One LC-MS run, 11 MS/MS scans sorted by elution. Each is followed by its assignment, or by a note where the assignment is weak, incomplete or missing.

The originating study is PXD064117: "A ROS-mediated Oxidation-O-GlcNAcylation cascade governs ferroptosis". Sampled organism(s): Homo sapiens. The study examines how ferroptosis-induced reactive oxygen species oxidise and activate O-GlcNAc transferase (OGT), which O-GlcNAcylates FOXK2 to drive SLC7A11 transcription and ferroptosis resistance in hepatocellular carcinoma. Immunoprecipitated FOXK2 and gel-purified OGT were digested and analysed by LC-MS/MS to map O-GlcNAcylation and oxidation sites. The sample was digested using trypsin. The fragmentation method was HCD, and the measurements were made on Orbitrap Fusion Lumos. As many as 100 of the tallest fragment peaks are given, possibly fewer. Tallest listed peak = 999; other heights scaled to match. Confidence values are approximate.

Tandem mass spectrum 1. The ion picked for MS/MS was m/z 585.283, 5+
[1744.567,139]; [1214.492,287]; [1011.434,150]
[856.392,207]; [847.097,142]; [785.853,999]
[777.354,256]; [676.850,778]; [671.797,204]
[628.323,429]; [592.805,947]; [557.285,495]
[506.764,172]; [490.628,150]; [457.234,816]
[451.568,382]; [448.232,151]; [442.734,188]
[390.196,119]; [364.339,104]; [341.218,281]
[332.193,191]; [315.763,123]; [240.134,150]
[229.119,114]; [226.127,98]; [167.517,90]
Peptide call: VEKPGGQDKGSQEDDPAATQRPPSN(deam)GGAK
Estimated confidence: strong, 85%
Modifications: deamidation on N25
Calculated monoisotopic mass: 2921.3751 Da
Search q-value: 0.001
Species: Homo sapiens
Neutral mass: 2921.379 Da
Order taken from the database: V1-E2, K3-Q12, E13-D15, R21-N25, G26-K29
Peak annotations:
332.193: y4
442.734: y9^2
506.764: y10^2
557.285: y11^2
592.805: y12^2
628.323: y13^2
676.850: y14^2
451.568: y14^3
856.392: y17^2
229.119: b2
785.853: b15^2
240.134: internal-PAA

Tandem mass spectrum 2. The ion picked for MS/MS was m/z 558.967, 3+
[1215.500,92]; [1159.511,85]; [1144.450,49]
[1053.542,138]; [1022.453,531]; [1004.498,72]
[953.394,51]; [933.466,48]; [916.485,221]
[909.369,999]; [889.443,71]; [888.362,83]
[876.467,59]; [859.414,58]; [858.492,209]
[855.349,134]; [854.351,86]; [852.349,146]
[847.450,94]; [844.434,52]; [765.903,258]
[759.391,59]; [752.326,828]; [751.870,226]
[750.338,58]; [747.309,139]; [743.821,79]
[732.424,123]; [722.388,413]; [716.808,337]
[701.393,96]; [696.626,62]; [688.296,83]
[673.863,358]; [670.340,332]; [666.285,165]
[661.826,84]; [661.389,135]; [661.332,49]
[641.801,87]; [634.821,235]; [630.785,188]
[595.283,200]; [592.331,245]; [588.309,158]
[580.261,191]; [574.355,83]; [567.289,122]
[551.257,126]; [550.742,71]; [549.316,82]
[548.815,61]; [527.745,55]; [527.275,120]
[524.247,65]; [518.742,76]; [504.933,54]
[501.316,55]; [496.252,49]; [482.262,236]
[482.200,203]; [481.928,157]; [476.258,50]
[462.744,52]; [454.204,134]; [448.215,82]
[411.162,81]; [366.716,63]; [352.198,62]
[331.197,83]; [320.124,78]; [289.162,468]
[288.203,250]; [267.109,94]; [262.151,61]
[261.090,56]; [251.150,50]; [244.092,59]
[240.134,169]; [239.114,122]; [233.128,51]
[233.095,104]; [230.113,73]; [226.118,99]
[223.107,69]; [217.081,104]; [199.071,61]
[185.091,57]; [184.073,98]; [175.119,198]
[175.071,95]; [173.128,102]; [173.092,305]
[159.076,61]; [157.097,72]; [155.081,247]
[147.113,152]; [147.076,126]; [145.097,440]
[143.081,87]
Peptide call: AASPYSQRPASPTAIR as its M+2 isotope
Estimated confidence: strong, 90%
Modifications: none
Calculated monoisotopic mass: 1671.8693 Da
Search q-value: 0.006
Species: Homo sapiens
Neutral mass: 1673.879 Da (M+2 peak)
Order taken from the database: Q7-A14
Peak annotations:
175.119: y1
288.203: y2
548.815: y10^2
592.331: y11^2
673.863: y12^2
722.388: y13^2
481.928: y13^3
765.903: y14^2
143.081: b2
230.113: b3
688.296: b7-NH3
482.262: y13^3 isotope
549.316: y10^2 isotope

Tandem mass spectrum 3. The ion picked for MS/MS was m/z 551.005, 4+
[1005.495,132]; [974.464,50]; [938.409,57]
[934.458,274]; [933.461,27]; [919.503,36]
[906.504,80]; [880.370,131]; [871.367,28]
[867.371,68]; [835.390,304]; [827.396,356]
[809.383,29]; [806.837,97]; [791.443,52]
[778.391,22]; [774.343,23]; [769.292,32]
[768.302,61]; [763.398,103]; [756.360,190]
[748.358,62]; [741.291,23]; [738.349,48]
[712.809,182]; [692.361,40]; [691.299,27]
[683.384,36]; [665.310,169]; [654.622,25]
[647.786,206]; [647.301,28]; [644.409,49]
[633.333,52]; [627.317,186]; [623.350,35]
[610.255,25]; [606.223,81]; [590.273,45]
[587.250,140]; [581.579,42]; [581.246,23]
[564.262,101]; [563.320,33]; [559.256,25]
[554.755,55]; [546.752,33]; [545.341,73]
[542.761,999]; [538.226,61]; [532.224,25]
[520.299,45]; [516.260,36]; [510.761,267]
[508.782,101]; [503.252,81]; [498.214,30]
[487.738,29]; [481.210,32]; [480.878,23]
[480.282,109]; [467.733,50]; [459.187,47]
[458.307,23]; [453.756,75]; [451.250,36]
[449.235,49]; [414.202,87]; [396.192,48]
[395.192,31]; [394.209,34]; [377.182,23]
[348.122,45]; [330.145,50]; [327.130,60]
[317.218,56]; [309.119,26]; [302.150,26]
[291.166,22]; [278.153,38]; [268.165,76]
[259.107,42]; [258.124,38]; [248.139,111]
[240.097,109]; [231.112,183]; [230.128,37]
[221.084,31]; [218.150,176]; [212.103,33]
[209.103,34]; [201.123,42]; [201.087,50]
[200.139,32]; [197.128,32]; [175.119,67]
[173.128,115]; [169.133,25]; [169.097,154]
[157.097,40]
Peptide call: HAEQERDELADEITN(deam)SASGK
Estimated confidence: strong, 90%
Modifications: deamidation on N15
Calculated monoisotopic mass: 2199.9880 Da
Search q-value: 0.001
Species: Homo sapiens
Neutral mass: 2199.991 Da
Order taken from the database: H1-A2, E3-E8, S16-A17, S18-K20
Peak annotations:
291.166: y3
449.235: y5
564.262: y6
665.310: y7
778.391: y8
209.103: b2
498.214: b8^2
554.755: b9^2
590.273: b10^2
647.786: b11^2
647.301: y7-H2O
546.752: p-NH3^4

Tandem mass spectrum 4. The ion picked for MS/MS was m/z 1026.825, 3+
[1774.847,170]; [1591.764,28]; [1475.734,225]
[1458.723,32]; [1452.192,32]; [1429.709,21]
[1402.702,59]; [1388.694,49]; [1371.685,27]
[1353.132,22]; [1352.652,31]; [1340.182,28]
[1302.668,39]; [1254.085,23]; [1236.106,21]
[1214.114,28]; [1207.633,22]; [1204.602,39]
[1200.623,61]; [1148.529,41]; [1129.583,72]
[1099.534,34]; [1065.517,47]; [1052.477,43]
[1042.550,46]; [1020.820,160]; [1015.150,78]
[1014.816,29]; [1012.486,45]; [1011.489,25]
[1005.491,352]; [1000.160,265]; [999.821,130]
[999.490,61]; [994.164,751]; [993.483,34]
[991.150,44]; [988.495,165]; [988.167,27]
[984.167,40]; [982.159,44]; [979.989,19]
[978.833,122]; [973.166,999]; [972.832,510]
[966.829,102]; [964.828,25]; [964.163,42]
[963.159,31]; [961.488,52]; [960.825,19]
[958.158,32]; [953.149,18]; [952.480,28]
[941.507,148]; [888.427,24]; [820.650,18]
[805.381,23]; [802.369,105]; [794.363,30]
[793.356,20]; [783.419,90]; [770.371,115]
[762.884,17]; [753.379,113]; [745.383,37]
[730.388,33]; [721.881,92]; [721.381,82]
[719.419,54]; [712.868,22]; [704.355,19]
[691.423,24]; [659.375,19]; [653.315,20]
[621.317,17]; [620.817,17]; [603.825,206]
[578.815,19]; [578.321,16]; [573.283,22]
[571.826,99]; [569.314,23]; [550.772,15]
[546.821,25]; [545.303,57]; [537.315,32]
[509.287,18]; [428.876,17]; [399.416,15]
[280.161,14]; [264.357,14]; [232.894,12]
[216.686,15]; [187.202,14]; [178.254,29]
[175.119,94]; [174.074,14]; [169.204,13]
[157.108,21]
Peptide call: RM(ox)APTPIPTRS(ph)PSDSSTASTPVAEQIER
Estimated confidence: very strong, 98%
Modifications: oxidation on M2 and phosphorylation on S11
Calculated monoisotopic mass: 3077.4489 Da
Species: Homo sapiens
Neutral mass: 3077.453 Da
Order taken from the database: R1-A3, P4-T5, P6-I7, P8-R10, P12-D14, S16-T17, P21-V22, A23-E24, Q25-E27
Peak annotations:
175.119: y1
545.303: y4
745.383: y6
941.507: y8
1042.550: y9
1129.583: y10
1200.623: y11
1388.694: y13
1475.734: y14
1774.847: y17
1148.529: y21^2
1352.652: y25^2
573.283: b5
783.419: b7
569.314: b10^2
802.369: b14^2
157.108: y1-H2O
1371.685: y13-NH3
1458.723: y14-NH3
1099.534: y21-H3PO4^2
1204.602: y23-H3PO4^2
653.315: b6-NH3
719.419: b7-CH4SO
603.825: b11-H3PO4^2
753.379: b14-H3PO4^2
793.356: b14-H2O^2
994.164: p-H3PO4^3
1005.491: p-CH4SO^3
1020.820: p-H2O^3

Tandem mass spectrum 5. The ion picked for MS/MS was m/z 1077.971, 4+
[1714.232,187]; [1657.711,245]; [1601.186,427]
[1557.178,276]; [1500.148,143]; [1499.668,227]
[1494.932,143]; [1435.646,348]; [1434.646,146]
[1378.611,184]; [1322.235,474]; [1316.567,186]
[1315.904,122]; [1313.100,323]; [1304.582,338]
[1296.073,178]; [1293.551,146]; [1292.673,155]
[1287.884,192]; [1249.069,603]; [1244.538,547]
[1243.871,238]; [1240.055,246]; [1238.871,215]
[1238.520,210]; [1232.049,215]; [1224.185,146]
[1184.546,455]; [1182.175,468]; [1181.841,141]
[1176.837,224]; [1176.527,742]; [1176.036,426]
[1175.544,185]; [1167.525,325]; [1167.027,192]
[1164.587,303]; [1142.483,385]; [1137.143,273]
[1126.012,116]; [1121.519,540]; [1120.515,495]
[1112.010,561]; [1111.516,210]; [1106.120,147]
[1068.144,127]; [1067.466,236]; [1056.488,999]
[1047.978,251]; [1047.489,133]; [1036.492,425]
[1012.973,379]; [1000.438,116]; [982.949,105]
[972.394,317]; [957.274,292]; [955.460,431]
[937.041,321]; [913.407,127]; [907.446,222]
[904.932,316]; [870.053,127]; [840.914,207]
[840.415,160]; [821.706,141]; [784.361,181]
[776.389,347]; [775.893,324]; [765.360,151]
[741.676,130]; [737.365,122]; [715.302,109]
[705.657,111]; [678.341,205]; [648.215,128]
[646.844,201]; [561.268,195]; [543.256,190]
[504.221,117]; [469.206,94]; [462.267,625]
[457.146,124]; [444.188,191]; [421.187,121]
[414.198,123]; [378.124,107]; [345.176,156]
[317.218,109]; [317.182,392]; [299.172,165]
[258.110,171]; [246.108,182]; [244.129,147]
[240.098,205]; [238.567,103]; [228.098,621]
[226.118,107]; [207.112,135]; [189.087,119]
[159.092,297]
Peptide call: STGVSFWTQDSDENEQEQQSDTEEGSNKKETQTDSISR as its M+1 isotope
Estimated confidence: very strong, 98%
Modifications: none
Calculated monoisotopic mass: 4306.8494 Da
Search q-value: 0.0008
Species: Homo sapiens
Neutral mass: 4307.855 Da (M+1 peak)
Order taken from the database: S1-T2, S5-F6, T8-Q9, D10-E13, N14-E15, G25-N27, T31-Q32, S35-R38
Peak annotations:
462.267: y4
678.341: y6
907.446: y8
1036.492: y9
1164.587: y10
1292.673: y11
646.844: y11^2
775.893: y14^2
840.415: y15^2
904.932: y16^2
955.460: y17^2
1012.973: y18^2
1056.488: y19^2
1120.515: y20^2
1184.546: y21^2
1249.069: y22^2
1313.100: y23^2
1434.646: y25^2
1657.711: y29^2
1181.841: y31^3
1243.871: y32^3
189.087: b2
246.108: b3
345.176: b4
765.360: b7
1244.538: b33^3
1047.489: y19-H2O^2
1047.978: y19-NH3^2
1111.516: y20-H2O^2
1112.010: y20-NH3^2
1175.544: y21-H2O^2
1176.036: y21-NH3^2
1240.055: y22-H2O^2
1304.582: y23-NH3^2
228.098: b3-H2O
414.198: b5-H2O
561.268: b6-H2O
1293.551: b12-H2O
317.182: a4
737.365: a7
226.118: internal-GVS-H2O
240.098: internal-EQ-H2O
244.129: internal-GVS
258.110: internal-EQ
421.187: internal-SFW
159.092: imm. W
776.389: y14^2 isotope
840.914: y15^2 isotope
1182.175: y31^3 isotope

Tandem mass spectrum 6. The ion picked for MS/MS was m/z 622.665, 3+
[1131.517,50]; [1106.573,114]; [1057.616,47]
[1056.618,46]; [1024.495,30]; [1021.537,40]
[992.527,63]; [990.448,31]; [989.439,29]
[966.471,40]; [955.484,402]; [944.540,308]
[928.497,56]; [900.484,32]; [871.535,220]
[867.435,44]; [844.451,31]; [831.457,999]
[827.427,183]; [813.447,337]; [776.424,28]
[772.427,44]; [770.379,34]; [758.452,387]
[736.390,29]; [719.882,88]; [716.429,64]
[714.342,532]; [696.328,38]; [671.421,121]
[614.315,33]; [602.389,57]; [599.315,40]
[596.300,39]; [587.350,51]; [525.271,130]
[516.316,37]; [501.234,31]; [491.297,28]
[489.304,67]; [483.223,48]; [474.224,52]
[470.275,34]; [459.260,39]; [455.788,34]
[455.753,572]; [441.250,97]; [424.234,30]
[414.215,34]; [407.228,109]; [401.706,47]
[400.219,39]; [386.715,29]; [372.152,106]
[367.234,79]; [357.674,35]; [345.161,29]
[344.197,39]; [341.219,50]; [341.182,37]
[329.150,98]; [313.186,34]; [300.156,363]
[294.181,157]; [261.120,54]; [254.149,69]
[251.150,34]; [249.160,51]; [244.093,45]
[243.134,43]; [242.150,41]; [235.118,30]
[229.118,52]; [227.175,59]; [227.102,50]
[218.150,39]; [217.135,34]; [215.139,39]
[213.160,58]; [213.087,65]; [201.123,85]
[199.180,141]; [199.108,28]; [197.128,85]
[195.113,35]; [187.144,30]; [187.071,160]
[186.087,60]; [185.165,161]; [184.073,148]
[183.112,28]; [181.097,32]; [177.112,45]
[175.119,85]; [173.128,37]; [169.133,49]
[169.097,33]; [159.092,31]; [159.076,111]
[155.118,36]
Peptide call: ARELEDLQPPEALVER as its M+1 isotope
Estimated confidence: very strong, 99%
Modifications: none
Calculated monoisotopic mass: 1863.9690 Da
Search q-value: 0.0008
Species: Homo sapiens
Neutral mass: 1864.973 Da (M+1 peak)
Order taken from the database: A1-L4, P10-E11, L13-E15
Peak annotations:
175.119: y1
516.316: y4
587.350: y5
294.181: y5^2
813.447: y7
407.228: y7^2
455.753: y8^2
470.275: b4
599.315: b5
714.342: b6
357.674: b6^2
827.427: b7
414.215: b7^2
955.484: b8
1021.537: y9-NH3
696.328: b6-H2O

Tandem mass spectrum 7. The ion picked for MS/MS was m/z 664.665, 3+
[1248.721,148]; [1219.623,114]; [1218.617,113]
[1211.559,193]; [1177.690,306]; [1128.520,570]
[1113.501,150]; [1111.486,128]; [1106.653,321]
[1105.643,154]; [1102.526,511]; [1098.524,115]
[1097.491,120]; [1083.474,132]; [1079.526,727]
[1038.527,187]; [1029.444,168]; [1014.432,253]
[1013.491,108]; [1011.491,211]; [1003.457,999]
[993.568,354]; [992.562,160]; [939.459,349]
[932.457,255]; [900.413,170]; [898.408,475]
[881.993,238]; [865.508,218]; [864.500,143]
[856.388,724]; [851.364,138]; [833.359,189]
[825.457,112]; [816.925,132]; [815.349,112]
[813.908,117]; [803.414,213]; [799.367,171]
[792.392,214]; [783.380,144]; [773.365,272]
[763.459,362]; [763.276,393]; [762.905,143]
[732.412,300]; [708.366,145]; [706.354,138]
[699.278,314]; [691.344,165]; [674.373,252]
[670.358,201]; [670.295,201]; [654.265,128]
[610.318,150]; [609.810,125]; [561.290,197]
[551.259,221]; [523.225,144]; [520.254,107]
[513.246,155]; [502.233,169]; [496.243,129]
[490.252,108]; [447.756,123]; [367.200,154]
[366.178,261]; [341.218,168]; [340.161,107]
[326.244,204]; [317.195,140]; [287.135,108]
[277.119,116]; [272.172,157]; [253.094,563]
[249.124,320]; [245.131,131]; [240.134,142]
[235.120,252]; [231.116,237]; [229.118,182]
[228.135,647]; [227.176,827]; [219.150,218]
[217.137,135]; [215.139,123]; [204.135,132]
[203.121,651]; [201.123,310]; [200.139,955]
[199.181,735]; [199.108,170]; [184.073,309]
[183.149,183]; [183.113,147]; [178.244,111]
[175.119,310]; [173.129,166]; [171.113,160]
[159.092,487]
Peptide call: DHLMLYPYHLSDIM(ox)VK as its M+1 isotope
Estimated confidence: very weak, 30%
Neutral mass: 1990.973 Da (M+1 peak)
Peak annotations:
708.366: y6
561.290: y9^2
1218.617: y10
609.810: y10^2
691.344: y11^2
253.094: b2
366.178: b3
773.365: b6
1219.623: y10 isotope

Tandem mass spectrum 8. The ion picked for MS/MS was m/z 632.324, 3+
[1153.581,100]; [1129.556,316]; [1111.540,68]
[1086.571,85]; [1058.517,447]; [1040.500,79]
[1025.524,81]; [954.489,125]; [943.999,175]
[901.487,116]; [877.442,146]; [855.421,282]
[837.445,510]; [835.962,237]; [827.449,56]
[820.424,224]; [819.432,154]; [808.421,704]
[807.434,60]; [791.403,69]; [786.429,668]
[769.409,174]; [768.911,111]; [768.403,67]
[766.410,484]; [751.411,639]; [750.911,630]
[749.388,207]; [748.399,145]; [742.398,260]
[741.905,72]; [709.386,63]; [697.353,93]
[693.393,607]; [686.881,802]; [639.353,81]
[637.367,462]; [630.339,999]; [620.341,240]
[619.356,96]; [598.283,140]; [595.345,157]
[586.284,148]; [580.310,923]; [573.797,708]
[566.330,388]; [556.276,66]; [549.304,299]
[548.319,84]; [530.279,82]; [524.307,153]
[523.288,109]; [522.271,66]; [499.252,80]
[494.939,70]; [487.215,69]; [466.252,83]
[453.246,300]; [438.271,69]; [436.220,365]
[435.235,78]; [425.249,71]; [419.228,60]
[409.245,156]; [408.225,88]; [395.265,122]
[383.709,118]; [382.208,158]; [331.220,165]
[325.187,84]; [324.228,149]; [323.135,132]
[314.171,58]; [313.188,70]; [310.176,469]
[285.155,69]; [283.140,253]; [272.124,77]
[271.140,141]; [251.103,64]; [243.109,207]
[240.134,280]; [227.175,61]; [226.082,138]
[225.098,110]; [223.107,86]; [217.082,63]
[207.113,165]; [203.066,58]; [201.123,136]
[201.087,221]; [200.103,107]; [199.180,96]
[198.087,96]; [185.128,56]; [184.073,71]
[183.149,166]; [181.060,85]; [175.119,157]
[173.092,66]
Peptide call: QNPLLAEAYSN(deam)LGNVYK
Estimated confidence: very strong, 99%
Modifications: deamidation on N11
Calculated monoisotopic mass: 1893.9472 Da
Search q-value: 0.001
Species: Homo sapiens
Neutral mass: 1893.950 Da
Order taken from the database: Q1-N2, P3-L4, Y9-S10, Y16-K17
Peak annotations:
310.176: y2
409.245: y3
523.288: y4
580.310: y5
693.393: y6
808.421: y7
1058.517: y9
1129.556: y10
243.109: b2
453.246: b4
566.330: b5
637.367: b6
766.410: b7
837.445: b8
877.442: y8-H2O
1040.500: y9-H2O
1111.540: y10-H2O
556.276: y10-H2O^2
225.098: b2-H2O
226.082: b2-NH3
323.135: b3-NH3
435.235: b4-H2O
436.220: b4-NH3
548.319: b5-H2O
549.304: b5-NH3
619.356: b6-H2O
620.341: b6-NH3
748.399: b7-H2O
749.388: b7-NH3
819.432: b8-H2O
820.424: b8-NH3
425.249: a4
173.092: internal-AE-CO
185.128: internal-LA
199.180: internal-LL-CO
201.087: internal-AE
203.066: internal-SN(deam)
223.107: internal-YS-CO
227.175: internal-LL
251.103: internal-YS
271.140: internal-GNV
272.124: internal-AEA
285.155: internal-LGN
314.171: internal-LAE
324.228: internal-PLL
325.187: internal-NPL
395.265: internal-PLLA
438.271: internal-NPLL
524.307: internal-PLLAE
595.345: internal-PLLAEA

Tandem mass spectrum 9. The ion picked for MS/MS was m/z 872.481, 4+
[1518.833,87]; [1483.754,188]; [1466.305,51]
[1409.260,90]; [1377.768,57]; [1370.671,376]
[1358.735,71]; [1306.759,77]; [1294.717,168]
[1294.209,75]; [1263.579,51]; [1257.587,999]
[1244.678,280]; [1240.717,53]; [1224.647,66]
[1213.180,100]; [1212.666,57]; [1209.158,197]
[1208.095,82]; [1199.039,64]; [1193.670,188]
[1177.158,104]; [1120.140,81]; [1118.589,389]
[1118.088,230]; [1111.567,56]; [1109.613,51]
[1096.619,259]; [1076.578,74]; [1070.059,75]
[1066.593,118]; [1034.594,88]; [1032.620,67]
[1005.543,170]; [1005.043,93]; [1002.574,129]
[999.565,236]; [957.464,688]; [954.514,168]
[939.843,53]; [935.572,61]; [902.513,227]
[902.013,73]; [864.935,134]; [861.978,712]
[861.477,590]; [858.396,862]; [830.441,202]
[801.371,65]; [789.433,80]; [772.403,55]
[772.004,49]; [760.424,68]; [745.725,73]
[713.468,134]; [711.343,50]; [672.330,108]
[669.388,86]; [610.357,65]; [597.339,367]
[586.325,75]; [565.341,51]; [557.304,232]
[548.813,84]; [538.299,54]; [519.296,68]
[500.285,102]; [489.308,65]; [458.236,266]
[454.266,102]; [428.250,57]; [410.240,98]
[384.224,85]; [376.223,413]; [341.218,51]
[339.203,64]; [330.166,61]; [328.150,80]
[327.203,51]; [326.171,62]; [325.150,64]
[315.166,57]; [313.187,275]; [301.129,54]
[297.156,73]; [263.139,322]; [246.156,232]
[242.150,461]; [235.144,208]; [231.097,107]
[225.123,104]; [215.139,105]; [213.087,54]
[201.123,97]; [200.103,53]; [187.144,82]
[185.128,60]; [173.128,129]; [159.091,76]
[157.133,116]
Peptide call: LQAAATLTEVAN(deam)GIESLGVKPDLPPPPSKAPM(ox)KK as its M+1 isotope
Estimated confidence: strong, 90%
Modifications: deamidation on N12 and oxidation on M32
Calculated monoisotopic mass: 3484.8851 Da
Species: Homo sapiens
Neutral mass: 3485.895 Da (M+1 peak)
Order taken from the database: L1-Q2, A5-L7, N12-I14, S16-L17, G18-K20, P21-D22, P27-A30, P31-K34
Peak annotations:
519.296: y4
902.513: y8
999.565: y9
500.285: y9^2
1096.619: y10
548.813: y10^2
1193.670: y11
597.339: y11^2
1306.759: y12
1518.833: y14
902.013: y17^2
1066.593: y20^2
1209.158: y23^2
1244.678: y24^2
1294.209: y25^2
1358.735: y26^2
1409.260: y27^2
939.843: y27^3
242.150: b2
313.187: b3
384.224: b4
669.388: b7
1483.754: b15
935.572: y9-CH4SO
1032.620: y10-CH4SO
565.341: y11-CH4SO^2
1034.594: y20-CH4SO^2
1177.158: y23-CH4SO^2
225.123: b2-NH3
538.299: b6-H2O
315.166: internal-AAAT
326.171: internal-PDL
330.166: internal-TEV
410.240: internal-PPSK
454.266: internal-KPDL
1294.717: y25^2 isotope

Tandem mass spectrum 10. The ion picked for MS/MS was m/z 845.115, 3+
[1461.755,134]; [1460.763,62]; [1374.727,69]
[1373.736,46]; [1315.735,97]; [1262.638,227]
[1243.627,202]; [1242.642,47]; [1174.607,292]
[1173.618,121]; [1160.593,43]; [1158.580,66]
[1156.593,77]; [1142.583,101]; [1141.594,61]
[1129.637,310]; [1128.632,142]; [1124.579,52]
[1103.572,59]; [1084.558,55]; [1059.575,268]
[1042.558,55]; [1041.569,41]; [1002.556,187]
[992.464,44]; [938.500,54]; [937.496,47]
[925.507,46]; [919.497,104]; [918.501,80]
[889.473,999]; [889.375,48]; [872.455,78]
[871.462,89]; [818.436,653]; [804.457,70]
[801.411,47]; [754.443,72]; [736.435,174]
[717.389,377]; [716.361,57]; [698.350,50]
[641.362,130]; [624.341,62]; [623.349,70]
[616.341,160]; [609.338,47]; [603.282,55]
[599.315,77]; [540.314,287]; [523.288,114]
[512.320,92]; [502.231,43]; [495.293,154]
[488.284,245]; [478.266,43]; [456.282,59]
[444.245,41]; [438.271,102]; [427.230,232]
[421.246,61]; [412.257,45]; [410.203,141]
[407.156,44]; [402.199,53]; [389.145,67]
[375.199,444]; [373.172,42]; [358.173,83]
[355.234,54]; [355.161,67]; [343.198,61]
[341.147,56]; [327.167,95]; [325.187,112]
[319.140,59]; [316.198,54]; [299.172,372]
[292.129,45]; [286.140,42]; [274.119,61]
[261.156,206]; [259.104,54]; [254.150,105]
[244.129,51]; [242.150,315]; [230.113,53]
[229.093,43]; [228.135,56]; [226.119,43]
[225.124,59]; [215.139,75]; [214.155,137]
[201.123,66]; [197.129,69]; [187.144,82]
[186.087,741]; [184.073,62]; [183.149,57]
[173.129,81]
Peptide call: GQIQITIN(deam)GFSISNGLATTQINNK
Estimated confidence: weak, 45%
Competing matches: GQIQITINGFSISN(deam)GLATTQINNK [very weak, 15%]
The doubt is over which residue is modified.
Neutral mass: 2532.323 Da
Peak annotations, taking the likeliest candidate:
261.156: y2
375.199: y3
488.284: y4
616.341: y5
717.389: y6
818.436: y7
889.473: y8
1002.556: y9
1059.575: y10
1173.618: y11
1373.736: y13
1460.763: y14
186.087: b2
299.172: b3
427.230: b4
540.314: b5
641.362: b6
754.443: b7
1160.593: b11
244.129: y2-NH3
358.173: y3-NH3
599.315: y5-NH3
801.411: y7-NH3
871.462: y8-H2O
872.455: y8-NH3
1041.569: y10-H2O
1042.558: y10-NH3
1156.593: y11-NH3
1242.642: y12-H2O
1243.627: y12-NH3
410.203: b4-NH3
523.288: b5-NH3
623.349: b6-H2O
624.341: b6-NH3
736.435: b7-H2O
1142.583: b11-H2O
512.320: a5
173.129: internal-SI-CO
187.144: internal-IT-CO
197.129: internal-IT-H2O
201.123: internal-SI
214.155: internal-QI-CO
215.139: internal-IT
228.135: internal-IN
229.093: internal-NN
230.113: internal-TQ
242.150: internal-QI
259.104: internal-SNG
274.119: internal-GFS-H2O
286.140: internal-IN(deam)G
292.129: internal-GFS
325.187: internal-QIT-H2O
343.198: internal-QIT
355.234: internal-IQI
402.199: internal-SISN
407.156: internal-N(deam)GFS
444.245: internal-TTQI
456.282: internal-IQIT

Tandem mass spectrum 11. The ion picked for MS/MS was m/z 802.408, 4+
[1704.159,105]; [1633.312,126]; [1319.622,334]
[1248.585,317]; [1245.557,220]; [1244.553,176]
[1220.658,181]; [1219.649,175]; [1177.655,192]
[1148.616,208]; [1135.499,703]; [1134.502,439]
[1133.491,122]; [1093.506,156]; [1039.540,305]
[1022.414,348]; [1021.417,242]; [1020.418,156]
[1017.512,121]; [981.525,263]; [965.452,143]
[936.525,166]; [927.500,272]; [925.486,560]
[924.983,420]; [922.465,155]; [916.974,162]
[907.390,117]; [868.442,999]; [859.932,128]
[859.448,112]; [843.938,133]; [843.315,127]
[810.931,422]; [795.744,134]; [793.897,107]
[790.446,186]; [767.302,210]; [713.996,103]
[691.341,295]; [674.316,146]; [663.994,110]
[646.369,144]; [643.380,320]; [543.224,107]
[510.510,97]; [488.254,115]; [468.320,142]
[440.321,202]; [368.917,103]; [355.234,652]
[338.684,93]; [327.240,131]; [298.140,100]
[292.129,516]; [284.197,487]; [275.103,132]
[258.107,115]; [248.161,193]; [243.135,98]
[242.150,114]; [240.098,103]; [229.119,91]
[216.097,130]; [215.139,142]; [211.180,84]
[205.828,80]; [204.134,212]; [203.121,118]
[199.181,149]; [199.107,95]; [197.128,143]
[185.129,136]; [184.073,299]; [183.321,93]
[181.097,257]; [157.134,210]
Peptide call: YQLTNAFGSFDLLDNTDIHLHFPAGAVTK as its M+1 isotope
Estimated confidence: strong, 90%
Modifications: none
Calculated monoisotopic mass: 3204.5880 Da
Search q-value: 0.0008
Species: Homo sapiens
Neutral mass: 3205.603 Da (M+1 peak)
Order taken from the database: Y1-Q2, L3-A6, F7-D11, N15-I18, H19-L20, P23-V27, T28-K29
Peak annotations:
248.161: y2
643.380: y7
790.446: y8
927.500: y9
1177.655: y11
810.931: y15^2
868.442: y16^2
924.983: y17^2
981.525: y18^2
292.129: b2
691.341: b6
1244.553: b11
859.932: y16-NH3^2
275.103: b2-NH3
488.254: b4-H2O
674.316: b6-NH3
925.486: y17^2 isotope
1245.557: b11 isotope